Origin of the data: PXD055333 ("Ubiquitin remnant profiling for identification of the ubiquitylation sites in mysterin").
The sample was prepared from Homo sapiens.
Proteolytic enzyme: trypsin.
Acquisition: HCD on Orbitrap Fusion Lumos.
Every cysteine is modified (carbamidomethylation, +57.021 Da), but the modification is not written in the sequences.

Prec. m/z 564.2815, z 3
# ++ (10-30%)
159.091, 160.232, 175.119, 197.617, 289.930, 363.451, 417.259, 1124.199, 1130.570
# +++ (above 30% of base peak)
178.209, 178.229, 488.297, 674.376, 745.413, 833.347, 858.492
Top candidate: FGNEEQQLAWAK(+114.04)R
Chance of being right: 0.99
Alternative assignments: n/a
Calculated mass: 1689.8223 Da | Precursor mass error: +0.2 ppm | Bond coverage: 6 of 12 | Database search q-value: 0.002 | Protein: Isoform 2 of Epidermal growth factor receptor substrate 15-like 1 (EPS15L1, Q9UBC2-2) | Species: Homo sapiens | Observed mass: 1689.823 Da | Termini: one end was not made by the enzyme | Stretches of unproven order: F1-Q7
Fragment annotation: y5 at 745.413; y4 at 674.376; y3 at 488.297; y6 at 858.492; b7 at 833.347; W immonium at 159.091; y2 at 417.259; y1 at 175.119